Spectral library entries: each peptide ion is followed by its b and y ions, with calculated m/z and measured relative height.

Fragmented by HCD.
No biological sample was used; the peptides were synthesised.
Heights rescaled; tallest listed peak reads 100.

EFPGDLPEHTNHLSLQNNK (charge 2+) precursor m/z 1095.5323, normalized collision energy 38
147.113	32	y1
261.156	75	y2
277.118	32	b2
375.199	100	y3
503.257	36	y4
616.341	30	y5
703.373	94	y6
766.384	25	y13²⁺
816.457	28	y7
1168.607	37	y10
1305.666	35	y11
1531.761	37	y13

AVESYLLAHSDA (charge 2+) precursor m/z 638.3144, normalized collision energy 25
171.113	71	b2
292.114	6	y3
300.155	18	b3
387.187	11	b4
429.173	25	y4
500.210	43	y5
550.251	9	b5
553.262	16	y10²⁺
613.294	59	y6
663.335	14	b6
726.378	62	y7
889.441	36	y8
976.473	75	y9
984.515	5	b9
1105.516	100	y10

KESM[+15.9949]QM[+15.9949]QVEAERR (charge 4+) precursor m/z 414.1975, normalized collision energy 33
166.114	24	y2²⁺
175.119	33	y1
246.610	8	b4²⁺
258.145	9	b2
266.154	35	y4²⁺
310.639	7	b5²⁺
330.675	43	y5²⁺
331.220	13	y2
345.177	16	b3
345.506	1	y8³⁺
380.209	81	y6²⁺
384.157	6	b6²⁺
444.238	100	y7²⁺
460.263	2	y3
492.212	17	b4
517.756	21	y8²⁺
531.300	7	y4
581.785	5	y9²⁺
620.271	16	b5
660.342	4	y5
759.411	2	y6

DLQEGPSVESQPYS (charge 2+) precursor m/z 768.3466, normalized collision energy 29
106.050	7	y1
229.118	16	b2
269.113	15	y2
357.177	10	b3
366.166	100	y3
486.219	12	b4
543.241	9	b5
581.257	5	y5
640.294	4	b6
809.368	9	y7
826.394	7	b8
955.437	12	b9
1170.527	11	b11

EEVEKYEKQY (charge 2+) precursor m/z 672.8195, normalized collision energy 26
182.081	10	y1
259.092	60	b2
310.140	39	y2
358.161	18	b3
429.721	4	y6²⁺
438.235	25	y3
487.203	15	b4
494.243	5	y7²⁺
518.253	7	b8²⁺
543.777	50	y8²⁺
567.277	14	y4
582.283	100	b9²⁺
608.298	19	y9²⁺
615.298	7	b5
730.341	30	y5
778.362	16	b6
858.436	29	y6
907.404	30	b7
987.478	32	y7
1035.499	50	b8
1086.547	25	y8
1163.558	3	b9
1215.589	1	y9

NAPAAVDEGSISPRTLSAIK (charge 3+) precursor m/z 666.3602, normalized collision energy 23
147.113	1	y1
186.087	18	b2
283.140	5	b3
354.177	2	b4
425.214	2	b5
524.283	1	b6
615.364	4	y12²⁺
679.886	2	y13²⁺
737.399	18	y14²⁺
786.933	24	y15²⁺
822.452	20	y16²⁺
857.970	17	y17²⁺
906.497	100	y18²⁺

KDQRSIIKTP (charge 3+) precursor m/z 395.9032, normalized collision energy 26
116.071	100	y1
217.118	17	y2
244.129	9	b2
264.648	1	b4²⁺
345.213	1	y3
364.706	5	b6²⁺
372.188	1	b3
407.761	2	y7²⁺
421.248	10	b7²⁺
485.296	44	b8²⁺
528.289	3	b4
529.304	11	y9²⁺
535.819	53	b9²⁺
728.405	4	b6
841.489	21	b7
969.584	1	b8

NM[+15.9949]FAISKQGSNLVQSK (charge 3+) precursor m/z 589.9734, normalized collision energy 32
147.113	13	y1
234.145	30	y2
262.086	100	b2
287.682	1	y5²⁺
362.203	29	y3
409.154	23	b3
461.272	26	y4
480.191	15	b4
480.759	4	y9²⁺
544.807	27	y10²⁺
574.356	11	y5
588.323	73	y11²⁺
593.275	4	b5
597.782	1	b11²⁺
644.865	53	y12²⁺
680.383	78	y13²⁺
688.399	11	y6
753.917	83	y14²⁺
775.431	9	y7
808.402	1	b7
827.435	3	y15²⁺
832.452	49	y8
960.511	25	y9
1080.514	1	b10
1088.606	7	y10
1175.638	12	y11
1288.722	1	y12

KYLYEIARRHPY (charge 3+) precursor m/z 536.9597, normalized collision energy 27
182.081	1	y1
279.134	3	y2
292.166	2	b2
405.250	1	b3
416.193	1	y3
456.762	5	y7²⁺
521.283	2	y8²⁺
572.294	1	y4
602.815	14	y9²⁺
659.357	54	y10²⁺
665.873	1	b10²⁺
697.356	1	b5
740.888	100	y11²⁺

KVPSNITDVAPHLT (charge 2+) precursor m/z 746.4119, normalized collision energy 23
120.066	3	y1
228.171	20	b2
233.150	2	y2
370.208	4	y3
467.261	28	y4
538.298	12	y5
630.341	44	b12²⁺
632.830	100	y12²⁺
637.367	11	y6
639.382	4	b6
682.364	14	y13²⁺
686.883	62	b13²⁺
752.394	4	y7
853.441	9	y8
855.457	9	b8
954.525	6	b9
966.525	4	y9
1025.563	20	b10
1080.568	3	y10
1122.615	3	b11
1264.653	32	y12